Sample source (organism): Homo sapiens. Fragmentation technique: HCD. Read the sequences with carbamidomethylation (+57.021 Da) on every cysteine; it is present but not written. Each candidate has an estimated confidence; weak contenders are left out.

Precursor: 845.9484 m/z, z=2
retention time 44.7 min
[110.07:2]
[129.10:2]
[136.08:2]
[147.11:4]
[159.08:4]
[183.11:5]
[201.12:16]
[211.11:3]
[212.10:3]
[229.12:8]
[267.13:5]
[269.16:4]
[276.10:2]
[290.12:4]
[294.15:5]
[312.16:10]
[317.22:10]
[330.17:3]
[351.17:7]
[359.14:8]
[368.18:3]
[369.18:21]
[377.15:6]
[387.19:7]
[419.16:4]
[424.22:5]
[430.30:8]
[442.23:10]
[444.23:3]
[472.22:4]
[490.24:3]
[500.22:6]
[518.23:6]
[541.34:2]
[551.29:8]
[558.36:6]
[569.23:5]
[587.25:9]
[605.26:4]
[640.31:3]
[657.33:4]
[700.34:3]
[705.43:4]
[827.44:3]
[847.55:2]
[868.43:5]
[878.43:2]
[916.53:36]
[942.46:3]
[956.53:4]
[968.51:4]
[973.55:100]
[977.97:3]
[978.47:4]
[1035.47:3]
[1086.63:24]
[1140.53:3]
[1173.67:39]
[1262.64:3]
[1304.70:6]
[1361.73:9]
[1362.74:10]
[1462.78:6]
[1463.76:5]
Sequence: EVTGMSIGPNFQLGLK
Probability correct: 99%
Modified residues: none
Monoisotopic mass: 1689.8760 Da
Error: +3.7 ppm
Matched intensity: 75%
Bonds covered: 12 of 15
Organism: Homo sapiens
Order not shown by the fragments: E1-V2, P9-N10, G14-L15
Peak labels: 973.55: y9 | 1173.67: y11 | 916.53: y8 | 1086.63: y10 | 369.18: b4-H2O | 201.12: a2 | 1362.74: y13 isotope | 312.16: b3-H2O | 317.22: y3 | 587.25: b6-H2O | 1361.73: y13 | 430.30: y4 | 229.12: b2 | 387.19: b4 | 1304.70: y12 | 518.23: b5 | 558.36: y5 | 500.22: b5-H2O | 1462.78: y14 | 377.15: int. TGMS | 147.11: y1 | 605.26: b6 | 657.33: int. PNFQLG | 705.43: y6 | 290.12: int. TGM | 159.08: int. TG | 700.34: b7-H2O | 330.17: b3 | 490.24: a5 | 212.10: int. PN | 211.11: b2-H2O | 541.34: y5-NH3 | 276.10: int. GMS | 129.10: y1-H2O